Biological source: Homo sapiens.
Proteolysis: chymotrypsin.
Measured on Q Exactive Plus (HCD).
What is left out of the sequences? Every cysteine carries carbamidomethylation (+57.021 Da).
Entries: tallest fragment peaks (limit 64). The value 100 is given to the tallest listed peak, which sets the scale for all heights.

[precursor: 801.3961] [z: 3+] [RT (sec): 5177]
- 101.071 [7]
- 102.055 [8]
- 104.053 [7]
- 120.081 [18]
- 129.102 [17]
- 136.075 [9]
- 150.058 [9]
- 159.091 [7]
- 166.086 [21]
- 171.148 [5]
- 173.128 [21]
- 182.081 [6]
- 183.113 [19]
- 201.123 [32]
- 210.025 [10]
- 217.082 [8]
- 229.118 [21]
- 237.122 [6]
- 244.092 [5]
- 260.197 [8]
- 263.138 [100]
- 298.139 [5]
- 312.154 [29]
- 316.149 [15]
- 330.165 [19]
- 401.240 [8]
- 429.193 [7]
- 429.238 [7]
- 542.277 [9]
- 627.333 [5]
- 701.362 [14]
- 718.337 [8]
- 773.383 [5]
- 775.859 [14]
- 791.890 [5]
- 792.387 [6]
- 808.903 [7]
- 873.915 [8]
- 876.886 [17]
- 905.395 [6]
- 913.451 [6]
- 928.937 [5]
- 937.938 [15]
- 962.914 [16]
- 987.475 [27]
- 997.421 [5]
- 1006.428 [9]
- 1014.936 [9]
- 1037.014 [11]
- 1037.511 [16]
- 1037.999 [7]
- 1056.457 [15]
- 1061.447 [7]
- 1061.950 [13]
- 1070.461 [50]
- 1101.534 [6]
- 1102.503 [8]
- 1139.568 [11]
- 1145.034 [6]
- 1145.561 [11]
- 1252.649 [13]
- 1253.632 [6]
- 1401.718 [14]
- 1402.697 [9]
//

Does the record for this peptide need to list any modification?
The answer is no.

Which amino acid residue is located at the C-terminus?
Methionine [M].

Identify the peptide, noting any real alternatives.
LSEVVEENTPPKMEKEGLEIM (99%)

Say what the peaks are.
102.06 → E immonium
104.05 → M immonium
150.06 → y1
173.13 → a2
183.11 → b2-H2O
201.12 → b2
217.08 → int. SE
229.12 → int. EV
244.09 → int. EN
263.14 → y2
298.14 → int. SEV-H2O
312.15 → b3-H2O
316.15 → int. SEV
330.17 → b3
401.24 → a4
429.24 → b4
701.36 → y12^2+
792.39 → b14^2+
808.90 → y14^2+
928.94 → y16-H2O^2+
937.94 → y16^2+
987.48 → y17^2+
1037.01 → y18^2+
1037.51 → y18^2+ iso1
1101.53 → y19^2+
1145.03 → y20^2+
1401.72 → y12